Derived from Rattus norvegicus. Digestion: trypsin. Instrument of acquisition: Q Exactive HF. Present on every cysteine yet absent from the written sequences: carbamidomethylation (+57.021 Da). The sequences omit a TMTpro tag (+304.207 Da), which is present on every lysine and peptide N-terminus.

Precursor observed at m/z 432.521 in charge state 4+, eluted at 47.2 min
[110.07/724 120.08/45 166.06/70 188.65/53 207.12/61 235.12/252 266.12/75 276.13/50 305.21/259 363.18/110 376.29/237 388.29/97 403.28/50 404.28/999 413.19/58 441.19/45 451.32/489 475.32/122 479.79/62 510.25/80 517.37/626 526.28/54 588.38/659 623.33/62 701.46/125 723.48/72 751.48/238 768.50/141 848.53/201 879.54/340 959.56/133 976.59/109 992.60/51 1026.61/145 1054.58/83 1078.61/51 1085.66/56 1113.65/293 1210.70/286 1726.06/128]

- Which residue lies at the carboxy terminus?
  That is lysine (K).

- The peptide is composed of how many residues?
  The peptide has 9 residues.

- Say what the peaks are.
  y1 +K at 451.32; y2 +H at 588.38; y3 +I at 701.46; y4 +F at 848.53; y5 +Q at 976.59; y6 +H at 1113.65; y7 +P at 1210.70; b1 +V at 404.28; b2 +I at 517.37; b4 +PH at 751.48; b5 +Q at 879.54; b6 +F at 1026.61; y5-NH3 at 959.56; a1 at 376.29; a4 at 723.48; internal PH-CO at 207.12; internal PH at 235.12; internal HQ at 266.12; internal QF at 276.13; internal PHQ at 363.18; internal HQF at 413.19; internal PHQF at 510.25; internal HQFI at 526.28; internal PHQFI at 623.33; imm. H at 110.07; imm. F at 120.08; cleaved tag at 305.21

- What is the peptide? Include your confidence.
  1) VIPHQFIHK (prob. 99%)